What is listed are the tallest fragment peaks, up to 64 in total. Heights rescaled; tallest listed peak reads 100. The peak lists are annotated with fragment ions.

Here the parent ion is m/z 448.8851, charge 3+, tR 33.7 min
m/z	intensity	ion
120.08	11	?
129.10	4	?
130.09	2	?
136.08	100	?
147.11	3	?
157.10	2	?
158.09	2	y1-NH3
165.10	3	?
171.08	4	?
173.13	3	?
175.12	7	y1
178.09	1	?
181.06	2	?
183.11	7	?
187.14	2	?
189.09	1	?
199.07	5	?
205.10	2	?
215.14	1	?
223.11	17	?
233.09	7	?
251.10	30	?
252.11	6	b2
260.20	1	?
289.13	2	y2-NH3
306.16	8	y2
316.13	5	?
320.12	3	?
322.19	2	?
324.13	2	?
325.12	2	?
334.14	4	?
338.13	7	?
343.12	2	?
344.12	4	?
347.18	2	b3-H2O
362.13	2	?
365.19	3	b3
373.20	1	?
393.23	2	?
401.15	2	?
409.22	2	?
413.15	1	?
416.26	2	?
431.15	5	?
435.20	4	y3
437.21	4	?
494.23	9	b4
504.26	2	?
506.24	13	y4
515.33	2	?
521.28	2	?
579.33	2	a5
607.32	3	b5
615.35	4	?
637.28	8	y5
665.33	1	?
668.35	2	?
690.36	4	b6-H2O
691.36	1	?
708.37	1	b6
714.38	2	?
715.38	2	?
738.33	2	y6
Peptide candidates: {"HNLELTMAEMR": "99%"}
PTMs: none | Formula: C55H93N17O18S2 | Monoisotopic mass: 1343.6326 Da | Precursor error: +0.7 ppm | Share of listed intensity explained: 22% | Bond coverage: 9 of 10 | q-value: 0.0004 | From protein: MYND-type zinc finger-containing chromatin reader ZMYND8 (ZMYND8, Q9ULU4) | Position in protein: 983-993 | Organism: Homo sapiens | Neutral mass: 1343.633 Da

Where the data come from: The sample was prepared from Homo sapiens. The protease used was trypsin. The instrument in this experiment was Orbitrap Exploris 480; ions were fragmented by HCD.